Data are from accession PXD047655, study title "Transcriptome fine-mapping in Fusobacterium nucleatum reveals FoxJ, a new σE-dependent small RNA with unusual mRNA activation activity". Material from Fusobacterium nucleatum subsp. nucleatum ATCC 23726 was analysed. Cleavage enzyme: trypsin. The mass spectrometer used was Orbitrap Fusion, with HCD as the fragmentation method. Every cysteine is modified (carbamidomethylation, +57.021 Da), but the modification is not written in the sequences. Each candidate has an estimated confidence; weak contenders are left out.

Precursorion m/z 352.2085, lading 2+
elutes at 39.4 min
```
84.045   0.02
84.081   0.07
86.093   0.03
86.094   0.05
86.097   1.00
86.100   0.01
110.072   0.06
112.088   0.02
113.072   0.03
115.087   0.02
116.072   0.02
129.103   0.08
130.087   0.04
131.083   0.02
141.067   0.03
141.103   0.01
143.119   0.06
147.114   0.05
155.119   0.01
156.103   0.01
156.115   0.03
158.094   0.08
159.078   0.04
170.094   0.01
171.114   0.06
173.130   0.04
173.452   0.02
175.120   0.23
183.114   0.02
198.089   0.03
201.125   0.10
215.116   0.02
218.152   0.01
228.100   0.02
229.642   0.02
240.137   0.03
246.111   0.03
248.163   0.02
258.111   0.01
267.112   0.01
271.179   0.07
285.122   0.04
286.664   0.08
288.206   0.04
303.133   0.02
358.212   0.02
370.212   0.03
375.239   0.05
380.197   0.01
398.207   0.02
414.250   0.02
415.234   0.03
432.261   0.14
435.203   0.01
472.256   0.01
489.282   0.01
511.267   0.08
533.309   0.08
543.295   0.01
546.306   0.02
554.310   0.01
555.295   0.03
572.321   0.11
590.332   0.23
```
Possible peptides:
#1 LGTGSLR - 99%
Modifications: none; Molecular formula: C29H54N10O10; Monoisotopic mass: 702.4024 Da; Mass error: +0.0 ppm; Matched intensity: 72%; Bonds covered: 6 of 6; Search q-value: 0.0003; Source protein: Putative enoyl-[acyl-carrier-protein] reductase II (fabI, D5RC53); Residues the ladder does not order: none
Ion assignments: 86.097 -> L/I immonium; 112.088 -> R-NH3 immonium; 131.083 -> internal GT-CO; 141.067 -> internal GT-H2O; 143.119 -> a_2; 158.094 -> y_1-NH3; 159.078 -> internal GT; 171.114 -> b_2; 173.130 -> internal SL-CO; 175.120 -> y_1; 183.114 -> internal SL-H2O; 201.125 -> internal SL; 228.100 -> internal TGS-H2O; 246.111 -> internal TGS; 271.179 -> y_2-NH3; 286.664 -> y_6-H2O^2; 288.206 -> y_2; 303.133 -> internal GTGS; 358.212 -> y_3-NH3; 375.239 -> y_3; 398.207 -> b_5-H2O; 414.250 -> y_4-H2O; 415.234 -> y_4-NH3; 432.261 -> y_4; 533.309 -> y_5; 572.321 -> y_6-H2O; 590.332 -> y_6